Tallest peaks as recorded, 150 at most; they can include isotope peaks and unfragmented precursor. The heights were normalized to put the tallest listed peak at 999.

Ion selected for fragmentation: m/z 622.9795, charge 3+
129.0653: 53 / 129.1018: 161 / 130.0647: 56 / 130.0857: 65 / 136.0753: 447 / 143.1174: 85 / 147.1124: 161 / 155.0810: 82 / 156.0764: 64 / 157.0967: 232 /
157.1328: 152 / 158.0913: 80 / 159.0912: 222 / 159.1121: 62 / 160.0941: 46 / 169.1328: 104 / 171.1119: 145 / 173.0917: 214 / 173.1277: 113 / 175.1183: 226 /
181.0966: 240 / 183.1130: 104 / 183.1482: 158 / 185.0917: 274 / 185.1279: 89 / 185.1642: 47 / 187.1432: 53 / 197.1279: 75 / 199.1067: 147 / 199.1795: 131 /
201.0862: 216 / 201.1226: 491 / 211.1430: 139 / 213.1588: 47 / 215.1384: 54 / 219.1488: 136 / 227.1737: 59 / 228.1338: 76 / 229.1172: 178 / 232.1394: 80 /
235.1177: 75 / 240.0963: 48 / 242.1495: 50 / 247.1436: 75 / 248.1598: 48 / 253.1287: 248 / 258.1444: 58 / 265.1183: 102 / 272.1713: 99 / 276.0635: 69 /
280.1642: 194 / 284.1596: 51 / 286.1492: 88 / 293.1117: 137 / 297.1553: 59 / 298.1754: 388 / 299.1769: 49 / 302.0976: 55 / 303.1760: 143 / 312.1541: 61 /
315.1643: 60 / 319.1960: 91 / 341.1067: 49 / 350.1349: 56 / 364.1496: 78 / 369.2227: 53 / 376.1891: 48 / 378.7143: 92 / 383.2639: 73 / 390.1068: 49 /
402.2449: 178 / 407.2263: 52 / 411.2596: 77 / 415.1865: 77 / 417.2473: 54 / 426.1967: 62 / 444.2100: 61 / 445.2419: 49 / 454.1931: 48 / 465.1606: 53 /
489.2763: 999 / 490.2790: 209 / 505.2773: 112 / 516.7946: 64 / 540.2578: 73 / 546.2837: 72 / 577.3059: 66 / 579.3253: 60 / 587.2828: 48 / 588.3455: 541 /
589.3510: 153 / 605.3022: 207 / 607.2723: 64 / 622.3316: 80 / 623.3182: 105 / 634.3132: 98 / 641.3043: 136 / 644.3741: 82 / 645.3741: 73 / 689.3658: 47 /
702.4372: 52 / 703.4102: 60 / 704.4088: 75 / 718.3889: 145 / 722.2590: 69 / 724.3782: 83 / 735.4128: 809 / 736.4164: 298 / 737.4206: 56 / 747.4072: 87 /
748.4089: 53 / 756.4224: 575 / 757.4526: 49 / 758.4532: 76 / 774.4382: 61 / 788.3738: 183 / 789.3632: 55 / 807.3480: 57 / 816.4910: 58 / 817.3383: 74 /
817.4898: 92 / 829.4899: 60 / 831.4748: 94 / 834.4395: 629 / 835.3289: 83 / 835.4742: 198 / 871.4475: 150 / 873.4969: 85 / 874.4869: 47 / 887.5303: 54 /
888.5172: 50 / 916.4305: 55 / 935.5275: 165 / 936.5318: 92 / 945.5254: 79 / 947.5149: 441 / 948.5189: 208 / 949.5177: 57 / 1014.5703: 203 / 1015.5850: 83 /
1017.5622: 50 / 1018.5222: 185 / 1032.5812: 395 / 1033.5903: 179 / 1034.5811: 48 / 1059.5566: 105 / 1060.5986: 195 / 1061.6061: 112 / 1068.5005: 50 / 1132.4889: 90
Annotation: 175.1183 -> y1 +R, 232.1394 -> y2 +G, 303.1760 -> y3 +A, 402.2449 -> y4 +V, 489.2763 -> y5 +S, 588.3455 -> y6 +V, 735.4128 -> y7 +F, 935.5275 -> y9 +TV, 1032.5812 -> y10 +P, 516.7946 -> y10^2, 201.0862 -> b2 +AE, 364.1496 -> b3 +Y, 722.2590 -> b7, 158.0913 -> y1-NH3, 286.1492 -> y3-NH3, 718.3889 -> y7-NH3, 1014.5703 -> y10-H2O, 817.3383 -> b8-H2O, 173.0917 -> a2, 228.1338 -> internal VAG, 258.1444 -> internal SVA, 280.1642 -> internal PTV-H2O, 298.1754 -> internal PTV, 302.0976 -> internal EGD, 315.1643 -> internal SVAG, 350.1349 -> internal YEG, 411.2596 -> internal IPTV, 445.2419 -> internal PTVF, 465.1606 -> internal YEGD, 136.0753 -> imm Y, 299.1769 -> internal PTV isotope, 490.2790 -> y5 isotope, 589.3510 -> y6 isotope, 736.4164 -> y7 isotope, 737.4206 -> y7 2nd isotope, 936.5318 -> y9 isotope, 1033.5903 -> y10 isotope
Possible peptides: {"AEYEGDGIPTVFVSVAGR": "confident, 99%"}
PTMs: none; Formula: C83H127N21O28; Theoretical neutral mass: 1865.9159 Da; Precursor error: +0.4 ppm; Bonds covered: 12 of 17; From protein: Bifunctional phosphoribosylaminoimidazole carboxylase/phosphoribosylaminoimidazole succinocarboxamide synthetase (Paics, Q9DCL9); Location: 314-331; Protein's organism: Mus musculus; Observed mass: 1865.917 Da; Residues whose order the peaks leave open: A1-E2, E4-G7, T10-V11
Probable second peptide in the scan: DLFDPIIEER, charge 2, m/z 623.82; its peaks: 229.1172 -> b2, 546.2837 -> y4, 756.4224 -> y6, 871.4475 -> y7, 1018.5222 -> y8

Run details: The sample is from Mus musculus. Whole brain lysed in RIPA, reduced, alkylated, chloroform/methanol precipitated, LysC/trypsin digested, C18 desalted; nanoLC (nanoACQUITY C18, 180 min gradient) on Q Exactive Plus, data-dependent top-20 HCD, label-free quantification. Sample conditions: material: whole brain; genotype: wild type (Grb2 fl/fl control). The digesting enzyme was trypsin. MS instrument: Q Exactive Plus | fragmentation: HCD.